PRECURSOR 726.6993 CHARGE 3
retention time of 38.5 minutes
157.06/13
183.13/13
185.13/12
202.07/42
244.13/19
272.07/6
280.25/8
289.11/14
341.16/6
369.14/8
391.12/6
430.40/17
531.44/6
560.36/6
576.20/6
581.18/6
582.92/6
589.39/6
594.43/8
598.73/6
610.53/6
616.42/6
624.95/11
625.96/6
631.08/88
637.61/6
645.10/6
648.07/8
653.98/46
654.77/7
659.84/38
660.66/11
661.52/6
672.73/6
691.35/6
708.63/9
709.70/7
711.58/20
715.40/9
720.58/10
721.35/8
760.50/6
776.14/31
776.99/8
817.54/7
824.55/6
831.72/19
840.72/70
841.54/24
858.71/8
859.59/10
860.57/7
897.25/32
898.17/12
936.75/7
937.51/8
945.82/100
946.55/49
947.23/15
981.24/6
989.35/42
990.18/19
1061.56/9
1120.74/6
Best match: SNSPIEEFNVSDSRPKFPK
Probability: 99%
Not ruled out: n/a
Modifications: none
Share of listed intensity explained: 59%
Peaks accounted for: b2-17 at 185.13, b2 at 202.07, y2 at 244.13, b3-17 at 272.07, b3 at 289.11, b4-17 at 369.14, y3 at 391.12, y7(2+) at 430.40, y9(2+) at 531.44, y5 at 616.42, y16(3+) at 631.08, y17(3+) at 659.84, y12(2+) at 711.58, y13(2+) at 776.14, y14-18(2+) or y14-17(2+) at 831.72, y14(2+) at 840.72, y7 at 859.59, y7 isotope at 860.57, y15(2+) at 897.25, y16(2+) at 945.82, y17(2+) at 989.35, y9 at 1061.56

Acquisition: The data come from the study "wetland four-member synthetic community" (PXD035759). Sample details: organism: Ruminiclostridium cellulolyticum + Desulfovibrio vulgaris + Methanospirillum hungatei + Methanosaeta concilii; strain: H10 + Hildenborough + JF-1 + GP6; material: cells (quad-culture cell pellet); medium: modified VM medium with 10 g/L cellulose. Protein digestion was performed with trypsin. Which instrument and fragmentation? LTQ Orbitrap Elite and HCD. MS2 resolution: low (0.5 m/z tolerance).